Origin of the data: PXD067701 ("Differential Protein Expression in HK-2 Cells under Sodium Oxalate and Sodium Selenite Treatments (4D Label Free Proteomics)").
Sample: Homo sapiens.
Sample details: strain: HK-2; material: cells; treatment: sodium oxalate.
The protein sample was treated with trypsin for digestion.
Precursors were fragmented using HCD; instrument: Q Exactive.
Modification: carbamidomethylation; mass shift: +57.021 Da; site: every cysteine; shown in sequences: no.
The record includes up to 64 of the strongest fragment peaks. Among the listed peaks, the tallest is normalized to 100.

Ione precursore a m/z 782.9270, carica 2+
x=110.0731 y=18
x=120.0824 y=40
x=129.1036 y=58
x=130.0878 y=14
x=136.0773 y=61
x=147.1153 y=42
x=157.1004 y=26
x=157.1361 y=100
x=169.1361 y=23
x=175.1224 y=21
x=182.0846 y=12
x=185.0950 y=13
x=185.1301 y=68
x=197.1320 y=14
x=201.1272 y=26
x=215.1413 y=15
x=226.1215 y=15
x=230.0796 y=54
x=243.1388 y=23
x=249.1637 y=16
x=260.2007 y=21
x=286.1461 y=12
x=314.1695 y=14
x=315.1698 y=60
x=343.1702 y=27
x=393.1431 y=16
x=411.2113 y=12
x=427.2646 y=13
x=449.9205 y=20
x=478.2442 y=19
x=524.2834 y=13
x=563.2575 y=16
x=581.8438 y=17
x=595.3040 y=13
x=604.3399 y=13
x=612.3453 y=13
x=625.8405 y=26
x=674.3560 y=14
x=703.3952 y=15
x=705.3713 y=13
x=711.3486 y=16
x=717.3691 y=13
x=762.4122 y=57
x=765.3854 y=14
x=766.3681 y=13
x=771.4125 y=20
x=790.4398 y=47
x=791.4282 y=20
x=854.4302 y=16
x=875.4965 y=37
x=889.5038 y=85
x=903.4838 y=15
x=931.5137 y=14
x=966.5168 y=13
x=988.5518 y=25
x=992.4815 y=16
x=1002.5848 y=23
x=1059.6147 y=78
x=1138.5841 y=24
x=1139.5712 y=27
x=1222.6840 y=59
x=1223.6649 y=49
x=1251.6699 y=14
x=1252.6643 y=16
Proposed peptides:
#1 GGDIYGIVSENSLIK [very strong, 99%]
Modified residues: none | Elemental formula: C69H113N17O24 | Precursor error: +16.0 ppm | Cleavages seen: 9 of 14 | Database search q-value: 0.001 | From protein: V-type proton ATPase catalytic subunit A (ATP6V1A, P38606) | Residues: 149-163 | Organism: Homo sapiens | Precursor neutral mass: 1563.839 Da | Termini: one end was not made by the enzyme | Order not shown by the fragments: G1-D3, E10-L13
Fragment matches:
- y1-H2O, 129.10
- y1-NH3, 130.09
- imm. Y, 136.08
- y1, 147.12
- b3, 230.08
- y2, 260.20
- a4, 315.17
- b4, 343.17
- b6, 563.26
- y6, 703.40
- y7, 790.44
- y8, 889.50
- y9, 1002.58
- y10, 1059.61
- y11, 1222.68